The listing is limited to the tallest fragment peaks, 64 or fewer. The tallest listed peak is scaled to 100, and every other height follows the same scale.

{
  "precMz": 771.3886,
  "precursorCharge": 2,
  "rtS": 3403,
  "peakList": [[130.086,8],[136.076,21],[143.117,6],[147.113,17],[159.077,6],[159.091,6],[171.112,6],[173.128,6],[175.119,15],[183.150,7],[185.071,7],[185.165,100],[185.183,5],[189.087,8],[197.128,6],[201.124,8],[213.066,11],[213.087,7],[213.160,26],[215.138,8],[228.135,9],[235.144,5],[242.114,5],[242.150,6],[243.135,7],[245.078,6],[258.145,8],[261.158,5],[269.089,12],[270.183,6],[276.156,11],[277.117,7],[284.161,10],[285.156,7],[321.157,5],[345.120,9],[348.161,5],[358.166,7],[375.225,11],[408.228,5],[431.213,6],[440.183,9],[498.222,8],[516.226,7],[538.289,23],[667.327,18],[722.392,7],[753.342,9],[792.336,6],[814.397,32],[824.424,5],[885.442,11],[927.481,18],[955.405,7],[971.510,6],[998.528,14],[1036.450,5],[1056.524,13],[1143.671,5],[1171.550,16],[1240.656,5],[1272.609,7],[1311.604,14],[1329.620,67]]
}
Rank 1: VIGTDELFEYVEK
Posterior probability: 99%
Modifications: none
Elemental formula: C71H108N14O24
Calculated monoisotopic mass: 1540.7661 Da
Intensity explained: 64%
Cleavages seen: 11 of 12
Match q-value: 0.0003
Measured neutral mass: 1540.763 Da
Peak identities: 130.09 is y1-NH3+ | 136.08 is immonium Y | 143.12 is IG-CO internal | 147.11 is y1+ | 159.08 is GT internal | 171.11 is IG internal | 185.17 is a2+ | 213.16 is b2+ | 215.14 is EL-CO internal | 243.14 is EL internal | 245.08 is DE internal | 258.15 is y2-H2O+ | 261.16 is LF internal | 270.18 is b3+ | 276.16 is y2+ | 277.12 is FE internal | 375.23 is y3+ | 440.18 is FEY internal | 538.29 is y4+ | 667.33 is y5+ | 814.40 is y6+ | 927.48 is y7+ | 1056.52 is y8+ | 1171.55 is y9+ | 1272.61 is y10+ | 1311.60 is y11-H2O+ | 1329.62 is y11+

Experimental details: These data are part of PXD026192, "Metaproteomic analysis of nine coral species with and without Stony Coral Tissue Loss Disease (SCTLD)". Sample conditions: organism: Dichocoenia stokesii; material: coral nubbin (tissue with skeleton). Digestion: trypsin. The data come from Orbitrap Fusion Lumos.